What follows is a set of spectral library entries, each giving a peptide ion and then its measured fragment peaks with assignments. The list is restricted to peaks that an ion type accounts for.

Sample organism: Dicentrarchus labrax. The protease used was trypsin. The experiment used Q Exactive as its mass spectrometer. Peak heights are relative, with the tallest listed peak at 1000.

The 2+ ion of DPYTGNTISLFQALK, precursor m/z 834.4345
120.081	224 = immonium F
129.102	183 = y(1)-H2O
130.087	90 = y(1)-NH3
136.076	1000 = immonium Y
147.113	207 = y(1)
159.076	60 = TG internal
185.092	288 = a(2)
185.129	96 = AL internal
200.103	62 = QA internal
213.087	412 = b(2)
215.139	75 = TI internal
233.129	158 = PY-CO internal
237.123	95 = YT-CO internal
260.197	135 = y(2)
261.124	58 = PY internal
265.119	54 = YT internal
331.234	172 = y(3)
347.170	58 = FQA internal
358.140	93 = b(3)-H2O
362.171	59 = PYT internal
376.151	229 = b(3)
459.189	87 = b(4)-H2O
459.295	89 = y(4)
477.198	178 = b(4)
606.362	140 = y(5)
806.478	428 = y(7)
919.559	164 = y(8)
1020.607	145 = y(9)
1134.654	96 = y(10)
1191.677	357 = y(11)
1292.724	319 = y(12)
Match confidence: confident

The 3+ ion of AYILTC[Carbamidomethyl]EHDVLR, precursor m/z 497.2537
110.072	123 = immonium H
133.043	49 = immonium C(cam)
136.076	1000 = immonium Y
158.092	25 = y(1)-NH3
175.119	184 = y(1)
187.144	75 = LT-CO internal
199.180	189 = IL-CO internal
207.113	726 = a(2)
215.139	40 = LT internal
227.175	91 = IL internal
235.108	281 = b(2)
249.160	90 = YI-CO internal
253.093	24 = HD internal
262.085	61 = TC[Carbamidomethyl] internal
277.155	22 = YI internal
288.203	54 = y(2)
290.080	20 = C[Carbamidomethyl]E internal
320.182	37 = y(5)^2
348.192	24 = b(3)
375.698	19 = y(6)-H2O^2
387.271	152 = y(3)
391.127	19 = TC[Carbamidomethyl]E internal
456.207	23 = y(7)-NH3^2
464.719	119 = y(7)^2
502.298	141 = y(4)
506.239	38 = y(8)-H2O^2
515.243	231 = y(8)^2
562.777	43 = y(9)-H2O^2
571.784	127 = y(9)^2
628.325	46 = y(10)^2
639.357	241 = y(5)
750.386	22 = y(6)-H2O
768.399	198 = y(6)
928.429	174 = y(7)
1029.477	229 = y(8)
1142.566	35 = y(9)
Match confidence: confident

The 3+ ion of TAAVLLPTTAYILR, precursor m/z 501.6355
136.076	190 = immonium Y
143.118	208 = AV-CO internal
145.097	1000 = a(2)
171.113	405 = AV internal
173.092	638 = b(2)
175.119	233 = y(1)
181.097	100 = PT-H2O internal
185.165	49 = VL-CO internal
199.108	114 = PT internal
199.180	142 = LL-CO internal
213.160	120 = VL internal
227.175	53 = LL internal
242.150	93 = AAV internal
244.129	383 = b(3)
271.176	67 = y(2)-NH3
284.197	367 = AVL internal
288.203	113 = y(2)
315.202	97 = a(4)
325.186	81 = b(4)-H2O
343.197	201 = b(4)
355.234	66 = AAVL internal
371.192	52 = PTTA internal
401.287	221 = y(3)
428.286	68 = a(5)
438.271	151 = b(5)-H2O
456.281	180 = b(5)
467.771	71 = y(8)^2
551.353	83 = b(6)-H2O
564.350	500 = y(4)
569.367	87 = b(6)
635.387	419 = y(5)
718.422	59 = y(6)-H2O
736.434	494 = y(6)
837.481	288 = y(7)
916.524	502 = y(8)-H2O
934.534	382 = y(8)
1029.603	53 = y(9)-H2O
Match confidence: confident

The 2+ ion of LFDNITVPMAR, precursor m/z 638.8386
104.053	92 = immonium M
120.081	795 = immonium F
173.129	82 = TV-CO internal
175.119	220 = y(1)
183.113	145 = TV-H2O internal
200.139	63 = NI-CO internal
201.123	69 = TV internal
202.082	54 = DN-CO internal
228.134	68 = NI internal
230.077	114 = DN internal
233.165	352 = a(2)
261.159	145 = b(2)
263.103	40 = FD internal
343.161	43 = DNI internal
376.187	59 = b(3)
377.146	125 = FDN internal
457.222	141 = y(4)-NH3
462.233	46 = a(4)
474.249	491 = y(4)
490.228	86 = b(4)
573.316	241 = y(5)
674.365	1000 = y(6)
787.447	134 = y(7)
901.486	88 = y(8)
1016.517	332 = y(9)
Match confidence: confident